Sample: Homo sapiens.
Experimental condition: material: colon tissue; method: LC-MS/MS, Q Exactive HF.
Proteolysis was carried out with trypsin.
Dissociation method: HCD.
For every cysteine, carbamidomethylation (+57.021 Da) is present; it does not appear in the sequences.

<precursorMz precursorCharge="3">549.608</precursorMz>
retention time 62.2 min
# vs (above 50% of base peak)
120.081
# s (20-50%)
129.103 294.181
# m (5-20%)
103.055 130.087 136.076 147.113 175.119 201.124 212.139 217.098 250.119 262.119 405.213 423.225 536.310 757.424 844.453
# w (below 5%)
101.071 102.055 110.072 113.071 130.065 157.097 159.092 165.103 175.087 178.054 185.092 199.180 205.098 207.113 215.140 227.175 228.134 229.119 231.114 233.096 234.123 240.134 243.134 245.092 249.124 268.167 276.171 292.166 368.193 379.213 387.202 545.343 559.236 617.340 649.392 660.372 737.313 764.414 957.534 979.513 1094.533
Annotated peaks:
147.113,y1
294.181,y2
423.225,y3
536.310,y4
649.392,y5
764.414,y6
979.513,y8
1094.533,y9
262.119,b2
129.103,y1-H2O
130.087,y1-NH3
276.171,y2-H2O
405.213,y3-H2O
245.092,b2-NH3
234.123,a2
199.180,internal-LI-CO
201.124,internal-DL-CO
215.140,internal-IE-CO
227.175,internal-LI
229.119,internal-DL
243.134,internal-IE
292.166,internal-YK
102.055,E immonium
120.081,F immonium
136.076,Y immonium
Proposed peptide: FNYKDNTDLIEFK, almost certain, 99%
Elemental formula: C76H111N17O24
Calculated monoisotopic mass: 1645.7988 Da
Explained intensity: 74%
Bond coverage: 9 of 12
Measured neutral mass: 1645.802 Da